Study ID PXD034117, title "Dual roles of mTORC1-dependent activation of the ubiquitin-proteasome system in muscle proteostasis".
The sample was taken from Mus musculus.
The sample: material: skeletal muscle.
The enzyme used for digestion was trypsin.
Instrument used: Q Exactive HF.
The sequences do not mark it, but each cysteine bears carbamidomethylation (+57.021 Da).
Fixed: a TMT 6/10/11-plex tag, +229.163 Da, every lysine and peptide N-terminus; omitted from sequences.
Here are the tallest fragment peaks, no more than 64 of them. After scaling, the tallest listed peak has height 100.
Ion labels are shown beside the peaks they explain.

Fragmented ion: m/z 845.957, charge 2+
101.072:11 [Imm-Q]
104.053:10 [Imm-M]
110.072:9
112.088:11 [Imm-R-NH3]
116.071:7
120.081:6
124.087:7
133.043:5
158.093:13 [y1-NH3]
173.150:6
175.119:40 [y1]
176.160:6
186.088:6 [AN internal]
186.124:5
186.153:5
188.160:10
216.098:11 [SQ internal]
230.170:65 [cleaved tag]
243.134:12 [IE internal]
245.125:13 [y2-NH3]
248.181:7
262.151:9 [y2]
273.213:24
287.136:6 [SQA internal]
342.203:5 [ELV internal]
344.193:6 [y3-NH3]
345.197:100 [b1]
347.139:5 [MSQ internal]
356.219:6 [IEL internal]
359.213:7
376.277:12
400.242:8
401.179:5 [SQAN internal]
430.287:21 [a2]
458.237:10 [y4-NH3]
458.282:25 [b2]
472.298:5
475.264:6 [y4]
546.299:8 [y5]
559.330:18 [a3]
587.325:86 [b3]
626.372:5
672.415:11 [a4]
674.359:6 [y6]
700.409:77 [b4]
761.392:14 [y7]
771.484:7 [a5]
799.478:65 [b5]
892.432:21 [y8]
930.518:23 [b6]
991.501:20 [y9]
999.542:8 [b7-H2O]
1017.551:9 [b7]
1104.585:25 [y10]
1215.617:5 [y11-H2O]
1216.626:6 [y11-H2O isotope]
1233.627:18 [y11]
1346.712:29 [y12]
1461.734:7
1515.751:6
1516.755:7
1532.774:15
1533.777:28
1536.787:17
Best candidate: DIELVMSQANVSR [0.99]
PTMs: only the fixed ones | Theoretical neutral mass: 1689.8923 Da | Bond coverage: 11 of 12 | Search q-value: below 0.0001 | Protein match: Nascent polypeptide-associated complex subunit alpha (Naca, Q60817) | Taxon: Mus musculus | Measured neutral mass: 1689.899 Da | Order taken from the database: N10-V11